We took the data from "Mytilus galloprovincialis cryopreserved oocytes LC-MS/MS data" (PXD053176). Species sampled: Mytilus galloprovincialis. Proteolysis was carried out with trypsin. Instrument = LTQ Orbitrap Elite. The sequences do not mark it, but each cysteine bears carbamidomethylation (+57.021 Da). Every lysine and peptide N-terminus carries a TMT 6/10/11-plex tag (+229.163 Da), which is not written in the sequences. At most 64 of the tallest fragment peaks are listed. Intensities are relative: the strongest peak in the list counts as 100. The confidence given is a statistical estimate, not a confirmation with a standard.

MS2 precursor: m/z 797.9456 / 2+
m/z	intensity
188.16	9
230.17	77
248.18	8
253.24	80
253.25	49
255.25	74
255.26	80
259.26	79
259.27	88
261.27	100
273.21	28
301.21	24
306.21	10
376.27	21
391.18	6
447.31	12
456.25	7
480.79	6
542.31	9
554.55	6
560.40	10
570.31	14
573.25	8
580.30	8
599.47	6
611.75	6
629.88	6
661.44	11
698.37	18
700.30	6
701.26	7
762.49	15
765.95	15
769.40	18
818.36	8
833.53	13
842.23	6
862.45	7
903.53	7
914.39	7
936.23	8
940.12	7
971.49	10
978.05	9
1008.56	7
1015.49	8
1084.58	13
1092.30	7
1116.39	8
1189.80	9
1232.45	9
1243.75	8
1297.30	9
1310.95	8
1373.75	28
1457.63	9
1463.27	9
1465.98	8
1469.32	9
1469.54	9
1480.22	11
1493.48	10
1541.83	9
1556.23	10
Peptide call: AM[Oxidation]GEQATTLAK
Probability correct: 90%
Also possible: nothing close
Modifications: oxidation on M2
Elemental formula: C62[13C]8H121N15[15N]2O22S
Precursor error: -2.2 ppm
What each peak is: {"y1": 376.27, "y2": 447.31, "y3": 560.40, "y4": 661.44, "y5": 762.49, "y6": 833.53, "b1": 301.21, "b4-CH4SO": 570.31, "b5-CH4SO": 698.37, "b6-CH4SO": 769.40, "b8-CH4SO": 971.49, "b9-CH4SO": 1084.58, "a1": 273.21, "prec-CH4SO(2+)": 765.95, "whole tag": 230.17}